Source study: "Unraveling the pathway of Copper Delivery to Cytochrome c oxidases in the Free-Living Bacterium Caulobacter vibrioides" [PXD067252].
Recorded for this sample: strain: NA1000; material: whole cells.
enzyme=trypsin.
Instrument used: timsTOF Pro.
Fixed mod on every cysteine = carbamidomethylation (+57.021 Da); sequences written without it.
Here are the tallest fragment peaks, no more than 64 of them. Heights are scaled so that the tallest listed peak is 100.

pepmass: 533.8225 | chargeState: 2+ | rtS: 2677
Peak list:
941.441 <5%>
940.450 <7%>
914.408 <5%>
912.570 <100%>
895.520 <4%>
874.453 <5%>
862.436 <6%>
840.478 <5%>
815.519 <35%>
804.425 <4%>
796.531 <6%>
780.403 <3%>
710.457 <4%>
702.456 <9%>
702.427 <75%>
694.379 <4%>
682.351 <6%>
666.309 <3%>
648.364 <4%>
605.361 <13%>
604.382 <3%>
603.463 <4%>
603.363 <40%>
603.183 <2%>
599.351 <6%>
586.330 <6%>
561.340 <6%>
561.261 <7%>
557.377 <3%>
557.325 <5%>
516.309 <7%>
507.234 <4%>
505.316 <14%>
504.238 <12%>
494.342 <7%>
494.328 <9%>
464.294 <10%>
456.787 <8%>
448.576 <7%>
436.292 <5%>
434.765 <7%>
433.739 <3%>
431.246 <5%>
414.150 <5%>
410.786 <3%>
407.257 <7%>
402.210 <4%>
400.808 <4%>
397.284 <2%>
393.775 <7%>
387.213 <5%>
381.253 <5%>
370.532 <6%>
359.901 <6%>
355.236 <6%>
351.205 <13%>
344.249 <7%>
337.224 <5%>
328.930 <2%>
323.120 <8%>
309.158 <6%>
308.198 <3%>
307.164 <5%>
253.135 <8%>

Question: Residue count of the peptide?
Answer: It has 10 residues.

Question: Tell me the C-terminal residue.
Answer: Arginine (R)

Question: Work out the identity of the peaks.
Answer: 308.198 [internal-PPI], 397.284 [internal-IVAL], 402.210 [y3-17], 436.292 [a5], 456.787 [y8^2+], 464.294 [b5], 505.316 [y9^2+], 586.330 [y5-17], 603.363 [y5], 702.427 [y6], 815.519 [y7], 912.570 [y8]

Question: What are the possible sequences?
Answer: GPPIVALLMR
Estimated confidence: very high
Other contenders: n/a

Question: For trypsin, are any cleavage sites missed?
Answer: None present.

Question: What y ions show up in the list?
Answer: y5, y6, y7, y8 and y9.